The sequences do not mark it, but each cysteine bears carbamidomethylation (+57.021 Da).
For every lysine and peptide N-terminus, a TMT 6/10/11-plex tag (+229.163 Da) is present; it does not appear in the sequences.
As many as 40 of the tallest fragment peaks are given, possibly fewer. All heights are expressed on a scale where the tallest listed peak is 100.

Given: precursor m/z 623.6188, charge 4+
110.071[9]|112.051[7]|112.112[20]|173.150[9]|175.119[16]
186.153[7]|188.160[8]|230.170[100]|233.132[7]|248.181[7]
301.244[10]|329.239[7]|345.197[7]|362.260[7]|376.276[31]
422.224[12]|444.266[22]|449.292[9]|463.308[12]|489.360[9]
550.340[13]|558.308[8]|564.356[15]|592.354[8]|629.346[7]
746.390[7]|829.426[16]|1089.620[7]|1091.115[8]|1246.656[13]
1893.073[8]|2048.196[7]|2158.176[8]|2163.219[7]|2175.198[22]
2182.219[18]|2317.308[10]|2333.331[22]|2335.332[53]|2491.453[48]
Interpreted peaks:
mz,ion
230.170,whole tag
301.244,a1
329.239,b1
376.276,y1
444.266,b2
489.360,y2
558.308,b3
629.346,b4
2048.196,y12
2163.219,y13
2491.453,prec
Peptide candidates:
- VDNAASEKNKEELK 0.90
Mods: only the fixed ones
Chemical formula: C97[13C]16H191N23[15N]4O34
Calculated mass: 2490.4465 Da
Mass error: -0.2 ppm
Matched intensity: 41%
Measured neutral mass: 2490.446 Da

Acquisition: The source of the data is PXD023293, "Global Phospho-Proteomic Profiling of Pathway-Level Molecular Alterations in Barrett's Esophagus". The sample was prepared from Homo sapiens. Recorded for this sample: material: esophageal biopsy; multiplexed: Barrett's esophagus, paired adjacent normal and non-Barrett's control biopsies. Peptides were produced with trypsin as the protease. The instrument used was Q Exactive HF-X. Note that fragments of known charge are reported as if singly charged.